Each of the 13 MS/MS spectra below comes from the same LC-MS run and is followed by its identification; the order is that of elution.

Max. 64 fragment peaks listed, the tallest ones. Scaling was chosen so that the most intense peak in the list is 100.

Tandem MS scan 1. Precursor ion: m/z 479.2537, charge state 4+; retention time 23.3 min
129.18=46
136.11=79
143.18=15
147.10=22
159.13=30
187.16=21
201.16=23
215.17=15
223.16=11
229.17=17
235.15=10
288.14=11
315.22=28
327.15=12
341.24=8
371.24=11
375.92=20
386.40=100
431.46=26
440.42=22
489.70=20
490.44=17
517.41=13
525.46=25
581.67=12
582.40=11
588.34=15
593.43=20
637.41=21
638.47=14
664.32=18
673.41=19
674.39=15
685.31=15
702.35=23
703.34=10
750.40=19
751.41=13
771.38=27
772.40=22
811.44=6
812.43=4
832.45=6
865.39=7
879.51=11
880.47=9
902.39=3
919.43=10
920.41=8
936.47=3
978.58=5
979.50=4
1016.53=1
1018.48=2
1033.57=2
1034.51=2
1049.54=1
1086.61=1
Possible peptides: {"KLENCNYAVELGKHPAK": 0.90}
Explained peaks: Imm-Y (136.11) | y1-H2O (129.18) | y3 (315.22) | y8-H2O++ (431.46) | y10++ (525.46) | y2-NH3 (201.16) | b6 (702.35) | y1 (147.10) | y8++ (440.42) | y6 (637.41) | y9++ (489.70) | y7++ (375.92) | y7 (750.40) | y12++ (664.32) | b5 (588.34) | b6-NH3 (685.31) | y9+++ (327.15) | y8 (879.51) | b3 (371.24) | b6 isotope (703.34) | b8-NH3 (919.43) | b8-NH3 isotope (920.41) | b7 (865.39) | y9 (978.58) | y9 isotope (979.50) | b8 (936.47) | b9-NH3 (1018.48) | y10 (1049.54)

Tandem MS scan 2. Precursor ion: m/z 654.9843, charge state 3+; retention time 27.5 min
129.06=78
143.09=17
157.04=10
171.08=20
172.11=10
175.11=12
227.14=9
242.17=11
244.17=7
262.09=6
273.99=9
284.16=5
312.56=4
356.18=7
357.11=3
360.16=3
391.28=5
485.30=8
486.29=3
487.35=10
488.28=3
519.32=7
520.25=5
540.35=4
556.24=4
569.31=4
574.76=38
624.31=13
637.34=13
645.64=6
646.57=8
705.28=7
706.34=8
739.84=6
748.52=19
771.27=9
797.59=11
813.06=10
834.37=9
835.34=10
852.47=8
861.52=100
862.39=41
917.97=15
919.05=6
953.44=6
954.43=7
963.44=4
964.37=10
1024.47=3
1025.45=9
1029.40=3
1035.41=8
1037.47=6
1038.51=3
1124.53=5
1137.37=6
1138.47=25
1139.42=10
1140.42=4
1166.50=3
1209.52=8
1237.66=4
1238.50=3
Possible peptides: {"KLPEEEAECYFHSRPK": 0.90}
Explained peaks: y14++ (861.52) | y1-H2O (129.06) | y14+++ (574.76) | y12++ (748.52) | y15++ (917.97) | y5 (624.31) | b2 (242.17) | b7 (797.59) | y13++ (813.06) | y4 (487.35) | y2-NH3 (227.14) | y6 (771.27) | y8++ (519.32) | y8 (1037.47) | y10 (1237.66) | y8 isotope (1038.51) | y10 isotope (1238.50) | y9 (1166.50) | b9 (1029.40) | y4 isotope (488.28)

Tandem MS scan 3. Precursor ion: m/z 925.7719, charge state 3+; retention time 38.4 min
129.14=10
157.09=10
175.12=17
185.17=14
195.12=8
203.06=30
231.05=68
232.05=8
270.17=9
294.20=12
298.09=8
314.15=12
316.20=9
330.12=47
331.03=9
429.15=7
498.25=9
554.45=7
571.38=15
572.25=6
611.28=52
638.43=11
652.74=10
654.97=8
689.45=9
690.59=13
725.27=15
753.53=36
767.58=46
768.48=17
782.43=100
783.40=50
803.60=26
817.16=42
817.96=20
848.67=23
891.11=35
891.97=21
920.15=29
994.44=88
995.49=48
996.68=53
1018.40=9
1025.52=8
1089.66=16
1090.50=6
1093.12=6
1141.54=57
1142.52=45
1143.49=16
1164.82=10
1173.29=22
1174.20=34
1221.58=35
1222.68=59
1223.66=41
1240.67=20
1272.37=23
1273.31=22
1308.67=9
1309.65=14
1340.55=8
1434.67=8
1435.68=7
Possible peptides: {"TEVVCKQCEAHLGHVFPDGPGPNGQR": 0.90}
Explained peaks: y8 (782.43) | y10 (994.44) | b2 (231.05) | y11 (1141.54) | y6-NH3 (611.28) | y8 isotope (783.40) | y10 isotope (995.49) | b3 (330.12) | y11 isotope (1142.52) | b16++ (891.11) | y22++ (1174.20) | a2 (203.06) | y12 (1240.67) | y1 (175.12) | y5 or y11++ (571.38) | y7 (725.27) | y1-H2O (157.09) | y13++ (689.45) | y14 (1434.67) | y14 isotope (1435.68) | b4 (429.15)

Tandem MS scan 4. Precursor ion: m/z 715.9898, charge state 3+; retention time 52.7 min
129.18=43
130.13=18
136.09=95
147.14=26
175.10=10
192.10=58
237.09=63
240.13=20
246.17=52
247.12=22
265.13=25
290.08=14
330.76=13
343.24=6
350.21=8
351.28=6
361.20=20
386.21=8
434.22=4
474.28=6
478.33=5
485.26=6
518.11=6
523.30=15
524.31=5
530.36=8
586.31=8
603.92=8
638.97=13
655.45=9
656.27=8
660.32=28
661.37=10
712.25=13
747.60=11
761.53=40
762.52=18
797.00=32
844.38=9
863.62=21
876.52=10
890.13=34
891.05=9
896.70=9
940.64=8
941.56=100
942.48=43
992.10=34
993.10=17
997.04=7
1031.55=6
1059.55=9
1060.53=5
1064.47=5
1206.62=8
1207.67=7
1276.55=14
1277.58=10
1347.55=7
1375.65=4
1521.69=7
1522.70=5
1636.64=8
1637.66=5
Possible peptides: {"YTCGEAPDYDRSQWLDVK": 0.90}
Explained peaks: y16++ (941.56) | Imm-Y (136.09) | a2 (237.09) | y2 (246.17) | y1-H2O (129.18) | y12++ (761.53) | y15++ (890.13) | y17++ (992.10) | y13++ (797.00) | y5 (660.32) | y1 (147.14) | b2 (265.13) | y3 (361.20) | y5++ (330.76) | y5 isotope (661.37) | y10++ (655.45) | y12 (1521.69) | y4 (474.28) | y3-H2O (343.24) | y8 (1031.55) | y12 isotope (1522.70)

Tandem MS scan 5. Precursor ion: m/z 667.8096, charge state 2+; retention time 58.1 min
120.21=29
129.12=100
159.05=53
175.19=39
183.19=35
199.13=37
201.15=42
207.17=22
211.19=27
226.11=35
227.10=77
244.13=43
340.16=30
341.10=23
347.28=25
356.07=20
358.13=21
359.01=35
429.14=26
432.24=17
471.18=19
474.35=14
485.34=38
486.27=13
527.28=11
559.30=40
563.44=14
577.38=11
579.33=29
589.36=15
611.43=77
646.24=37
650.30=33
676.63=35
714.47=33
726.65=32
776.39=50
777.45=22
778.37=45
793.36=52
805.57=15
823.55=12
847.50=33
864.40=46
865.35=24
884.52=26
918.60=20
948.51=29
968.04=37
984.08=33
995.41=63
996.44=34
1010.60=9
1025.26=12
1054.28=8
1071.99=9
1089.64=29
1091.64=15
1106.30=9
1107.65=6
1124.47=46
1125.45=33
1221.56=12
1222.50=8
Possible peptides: {"LPEMAFSPDCPK": 0.90}
Explained peaks: y1-H2O (129.12) | y11++ (611.43) | y9 (995.41) | y7 (793.36) | b7 (776.39) | y8 (864.40) | y10 (1124.47) | y2 (244.13) | y5 (559.30) | y6 (646.24) | a2 (183.19) | y2-H2O (226.11) | y9 isotope (996.44) | y10 isotope (1125.45) | b3 (340.16) | Imm-F (120.21) | b2 (211.19) | y3 (347.28) | y8 isotope (865.35) | b7 isotope (777.45) | b4 (471.18) | y11 (1221.56) | y11 isotope (1222.50) | y10-NH3 (1107.65)

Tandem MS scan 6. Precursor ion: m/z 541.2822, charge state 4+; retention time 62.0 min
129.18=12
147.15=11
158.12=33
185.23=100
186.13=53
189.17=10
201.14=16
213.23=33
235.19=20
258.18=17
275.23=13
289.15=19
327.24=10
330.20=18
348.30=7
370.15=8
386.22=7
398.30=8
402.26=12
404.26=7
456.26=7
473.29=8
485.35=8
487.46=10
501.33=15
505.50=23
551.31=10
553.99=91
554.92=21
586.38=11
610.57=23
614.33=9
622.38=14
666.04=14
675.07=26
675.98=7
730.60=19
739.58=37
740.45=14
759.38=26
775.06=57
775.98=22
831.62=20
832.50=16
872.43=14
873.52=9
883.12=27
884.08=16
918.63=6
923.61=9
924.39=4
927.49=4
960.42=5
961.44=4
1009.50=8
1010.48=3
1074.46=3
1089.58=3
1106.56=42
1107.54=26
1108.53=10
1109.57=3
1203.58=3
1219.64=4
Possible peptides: {"LVNACLAEELPHIHAFEQK": 0.90}
Explained peaks: a2 (185.23) | y9++ (553.99) | y13++ (775.06) | y9 (1106.56) | y12++ (739.58) | b2 (213.23) | y15++ (883.12) | y9 isotope (1107.54) | y6 (759.38) | y11++ (675.07) | y10++ (610.57) | y8++ (505.50) | y14++ (831.62) | y12-H2O++ (730.60) | y2-NH3 (258.18) | b5 (501.33) | y5 (622.38) | y11-H2O++ (666.04) | y7 (872.43) | y2 (275.23) | y1 (147.15) | a6 (586.38) | y4 (551.31) | b3 (327.24) | b6 (614.33) | y7 isotope (873.52) | a5 (473.29) | b4 (398.30) | y8 (1009.50) | y3-H2O (386.22) | y3 (404.26) | y16++ (918.63) | y10 (1219.64) | y8 isotope (1010.48) | y9-NH3 (1089.58)

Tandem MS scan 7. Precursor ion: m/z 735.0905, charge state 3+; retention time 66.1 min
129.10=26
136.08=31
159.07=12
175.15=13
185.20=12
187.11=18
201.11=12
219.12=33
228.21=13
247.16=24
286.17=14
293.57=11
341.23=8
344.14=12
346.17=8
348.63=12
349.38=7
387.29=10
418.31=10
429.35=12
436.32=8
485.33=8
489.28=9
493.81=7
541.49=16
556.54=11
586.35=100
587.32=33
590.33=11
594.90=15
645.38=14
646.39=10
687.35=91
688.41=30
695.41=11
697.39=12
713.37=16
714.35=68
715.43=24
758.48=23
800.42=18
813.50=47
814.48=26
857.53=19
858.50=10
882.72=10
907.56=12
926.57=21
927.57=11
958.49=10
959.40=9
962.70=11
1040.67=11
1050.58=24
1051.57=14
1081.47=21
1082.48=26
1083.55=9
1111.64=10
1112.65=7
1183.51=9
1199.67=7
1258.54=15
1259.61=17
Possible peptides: {"FVVKKPELVISYLPPGMASK": 0.90}
Modifications: none
Bond coverage: 8 of 19
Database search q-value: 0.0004
Explained peaks: y7 (687.35) | a2 (219.12) | Imm-Y (136.08) | y1-H2O (129.10) | y10 (1050.58) | b2 (247.16) | y8 (800.42) | y10 isotope (1051.57) | y7++ (344.14) | y6 (590.33) | b9 (1040.67) | y4-H2O (418.31) | b3 (346.17) | b6-H2O++ (341.23) | y4 (436.32)

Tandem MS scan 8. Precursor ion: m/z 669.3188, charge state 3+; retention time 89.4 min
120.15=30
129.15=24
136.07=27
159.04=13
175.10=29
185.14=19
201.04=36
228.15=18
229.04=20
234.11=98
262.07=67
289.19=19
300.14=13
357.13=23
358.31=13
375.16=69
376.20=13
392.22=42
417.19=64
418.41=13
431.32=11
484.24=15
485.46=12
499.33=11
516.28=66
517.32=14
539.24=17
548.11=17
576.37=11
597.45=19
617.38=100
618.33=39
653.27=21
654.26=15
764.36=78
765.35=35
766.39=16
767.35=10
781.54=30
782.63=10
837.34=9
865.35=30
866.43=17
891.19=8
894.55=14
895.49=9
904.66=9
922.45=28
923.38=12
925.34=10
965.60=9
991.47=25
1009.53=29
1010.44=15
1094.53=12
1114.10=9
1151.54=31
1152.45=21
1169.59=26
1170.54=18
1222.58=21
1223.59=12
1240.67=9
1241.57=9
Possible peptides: {"NFLYDIAGCSGTFTVQNR": 0.90}
Explained peaks: y5 (617.38) | a2 (234.11) | y6 (764.36) | b3 (375.16) | b2 (262.07) | y4 (516.28) | y3 (417.19) | y5 isotope (618.33) | y6 isotope (765.35) | Imm-F (120.15) | y7 (865.35) | y9 (1009.53) | y1 (175.10) | y8 (922.45) | Imm-Y (136.07) | y11 (1169.59) | y9-H2O (991.47) | b3-H2O (357.13) | y12-H2O (1222.58) | b5 (653.27) | y2 (289.19) | y11 isotope (1170.54) | y9 isotope (1010.44) | y4 isotope (517.32) | b8 (894.55) | b3 isotope (376.20) | y8 isotope (923.38) | y12-H2O isotope (1223.59) | y11-H2O++ (576.37) | b9++ or y4-NH3 (499.33) | y12 (1240.67) | b7 (837.34) | b8 isotope (895.49)

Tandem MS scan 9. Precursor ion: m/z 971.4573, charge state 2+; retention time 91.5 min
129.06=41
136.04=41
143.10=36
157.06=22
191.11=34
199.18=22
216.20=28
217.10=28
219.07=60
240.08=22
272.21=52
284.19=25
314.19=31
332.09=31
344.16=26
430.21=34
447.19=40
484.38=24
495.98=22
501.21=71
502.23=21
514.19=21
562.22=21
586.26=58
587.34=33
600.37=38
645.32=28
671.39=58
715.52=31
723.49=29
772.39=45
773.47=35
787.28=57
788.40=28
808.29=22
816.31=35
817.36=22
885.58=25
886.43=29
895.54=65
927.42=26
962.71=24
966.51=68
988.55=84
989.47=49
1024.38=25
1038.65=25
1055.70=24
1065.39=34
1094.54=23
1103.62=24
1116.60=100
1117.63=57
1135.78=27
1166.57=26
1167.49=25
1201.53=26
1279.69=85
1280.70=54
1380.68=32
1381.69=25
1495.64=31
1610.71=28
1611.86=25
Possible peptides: {"SMIDDTYQCLTAVAGTPR": 0.90}
Explained peaks: y11 (1116.60) | y12 (1279.69) | y10 (988.55) | y5 (501.21) | b2 (219.07) | y7 (671.39) | y11 isotope (1117.63) | y12 isotope (1280.70) | y2 (272.21) | y10 isotope (989.47) | y8 (772.39) | Imm-Y (136.04) | b4 (447.19) | y6 (600.37) | a2 (191.11) | y4 (430.21) | y13 (1380.68) | b3-H2O (314.19) | b3 (332.09) | y14 (1495.64) | y15 (1610.71) | b6-H2O (645.32) | y9 (885.58) | y15 isotope (1611.86) | y13 isotope (1381.69) | p-H2O++ (962.71) | b7-H2O (808.29) | y1-H2O (157.06) | b5 (562.22) | y5 isotope (502.23)

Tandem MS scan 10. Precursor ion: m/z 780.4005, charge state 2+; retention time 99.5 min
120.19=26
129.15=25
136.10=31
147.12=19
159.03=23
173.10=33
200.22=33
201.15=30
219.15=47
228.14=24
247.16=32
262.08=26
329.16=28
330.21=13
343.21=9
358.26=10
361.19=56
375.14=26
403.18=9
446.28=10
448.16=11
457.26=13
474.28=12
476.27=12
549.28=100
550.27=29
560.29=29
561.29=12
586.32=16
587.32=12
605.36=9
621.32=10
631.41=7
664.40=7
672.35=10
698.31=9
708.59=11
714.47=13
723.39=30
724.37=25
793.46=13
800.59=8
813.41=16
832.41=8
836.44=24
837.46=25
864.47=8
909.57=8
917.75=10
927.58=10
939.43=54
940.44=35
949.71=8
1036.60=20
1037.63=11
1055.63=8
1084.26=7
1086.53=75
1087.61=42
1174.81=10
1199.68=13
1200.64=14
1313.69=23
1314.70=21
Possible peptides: {"VFNLFCLYGNIEK": 0.90}
Explained peaks: y9 (1086.53) | b3 (361.19) | y8 (939.43) | a2 (219.15) | y9 isotope (1087.61) | y8 isotope (940.44) | b2 (247.16) | Imm-Y (136.10) | y6 (723.39) | y5 (560.29) | Imm-F (120.19) | y1-H2O (129.15) | b7 (837.46) | y7 (836.44) | y11 (1313.69) | y11 isotope (1314.70) | y1 (147.12) | y10 (1199.68) | b4-NH3 (457.26) | y5 isotope (561.29) | b4 (474.28) | a4 (446.28) | b5 (621.32) | b3-H2O (343.21)

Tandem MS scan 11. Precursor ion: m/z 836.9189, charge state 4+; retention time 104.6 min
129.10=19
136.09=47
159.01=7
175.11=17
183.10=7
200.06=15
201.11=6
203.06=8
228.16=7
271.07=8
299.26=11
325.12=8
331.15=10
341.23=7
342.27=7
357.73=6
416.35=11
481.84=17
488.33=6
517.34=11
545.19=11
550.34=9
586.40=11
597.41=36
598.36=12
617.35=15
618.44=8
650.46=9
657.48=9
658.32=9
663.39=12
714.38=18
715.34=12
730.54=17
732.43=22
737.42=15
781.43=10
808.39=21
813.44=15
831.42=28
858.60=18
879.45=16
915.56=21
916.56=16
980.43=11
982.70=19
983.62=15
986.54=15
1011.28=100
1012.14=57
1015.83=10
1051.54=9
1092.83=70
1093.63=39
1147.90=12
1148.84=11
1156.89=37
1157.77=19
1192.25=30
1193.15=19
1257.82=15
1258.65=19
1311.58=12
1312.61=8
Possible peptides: {"QAAAYGLGVMAQYGGDNYRPFCTEALPLLVR": 0.90}
Explained peaks: y18++ (1011.28) | y19++ (1092.83) | Imm-Y (136.09) | y20++ (1156.89) | y5 (597.41) | y21++ (1192.25) | b9 (831.42) | b8 (732.43) | y17++ (982.70) | b8-H2O (714.38) | y1 (175.11) | b9-H2O (813.44) | y22++ (1257.82) | b2 (200.06) | y5 isotope (598.36) | b6-NH3 (545.19) | b9++ (416.35) | y5++ (299.26) | y7 (781.43) | b3 (271.07) | b4-NH3 (325.12) | b2-NH3 (183.10) | b4 (342.27) | b5-NH3 (488.33)

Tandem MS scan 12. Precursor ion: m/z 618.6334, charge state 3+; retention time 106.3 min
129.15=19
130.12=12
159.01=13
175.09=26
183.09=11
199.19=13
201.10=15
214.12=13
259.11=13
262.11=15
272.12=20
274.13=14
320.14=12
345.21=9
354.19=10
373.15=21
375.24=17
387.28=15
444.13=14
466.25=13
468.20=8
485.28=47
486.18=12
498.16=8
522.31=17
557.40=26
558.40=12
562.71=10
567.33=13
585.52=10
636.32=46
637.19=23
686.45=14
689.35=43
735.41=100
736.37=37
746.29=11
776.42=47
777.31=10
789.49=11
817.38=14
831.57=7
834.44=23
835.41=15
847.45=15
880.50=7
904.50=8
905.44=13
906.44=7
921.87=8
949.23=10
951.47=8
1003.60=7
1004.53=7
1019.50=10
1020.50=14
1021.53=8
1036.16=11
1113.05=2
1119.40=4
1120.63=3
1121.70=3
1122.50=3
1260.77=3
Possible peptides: {"WLSDECTNAVVNFLSR": 0.90}
Explained peaks: y6 (735.41) | y5 (636.32) | y6 isotope (736.37) | y1 (175.09) | y7 (834.44) | y5 isotope (637.19) | a2 (272.12) | y3 (375.24) | y4 (522.31) | y2 (262.11) | b3 (387.28) | b9 (1020.50) | b7-H2O or y7-NH3 (817.38) | Imm-W (159.01) | y8 (905.44) | b8-H2O++ (466.25) | y9 (1019.50) | b8 (949.23) | b9 isotope (1021.53) | y8 isotope (906.44) | b15-H2O++ (831.57) | b10 (1119.40)

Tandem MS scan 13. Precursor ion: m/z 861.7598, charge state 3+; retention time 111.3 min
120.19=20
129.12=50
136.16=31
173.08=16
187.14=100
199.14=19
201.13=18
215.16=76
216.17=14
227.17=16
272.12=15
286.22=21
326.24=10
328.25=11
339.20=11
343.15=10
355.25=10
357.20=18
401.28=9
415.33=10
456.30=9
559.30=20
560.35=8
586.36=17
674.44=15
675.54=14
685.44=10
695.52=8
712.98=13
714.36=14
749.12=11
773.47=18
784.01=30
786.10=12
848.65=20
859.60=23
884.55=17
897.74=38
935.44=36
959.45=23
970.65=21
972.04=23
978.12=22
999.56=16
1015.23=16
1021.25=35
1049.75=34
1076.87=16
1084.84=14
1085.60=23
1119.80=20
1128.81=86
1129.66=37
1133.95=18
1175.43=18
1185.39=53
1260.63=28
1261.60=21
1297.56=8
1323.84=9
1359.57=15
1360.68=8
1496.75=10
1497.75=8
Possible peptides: {"TLLSATNDASLHVWDWVDLCAPR": 0.90}
Explained peaks: a2 (187.14) | y20++ (1128.81) | b2 (215.16) | y21++ (1185.39) | y18++ (1049.75) | y10 (1260.63) | y8 (959.45) | y10 isotope (1261.60) | y5 (559.30) | y7 (773.47) | y15++ (884.55) | y11 (1359.57) | y6 (674.44) | y2 (272.12) | y19++ (1084.84) | y12++ (749.12) | b3 (328.25) | y3-NH3 (326.24) | y3 (343.15) | y12 (1496.75) | b4 (415.33) | b13 (1323.84) | y5 isotope (560.35) | y12 isotope (1497.75) | y11 isotope (1360.68)

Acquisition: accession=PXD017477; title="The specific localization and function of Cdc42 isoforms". Origin (species): Homo sapiens. Conditions of this sample: strain: HEK; material: cell lysate; extract: GFP-Trap immunoprecipitation, on-bead trypsin/LysC digest; time: 2 days after transfection. Peptides were generated by digestion with trypsin. Acquisition: HCD on Orbitrap Fusion. Fragment tolerance: 0.5 m/z.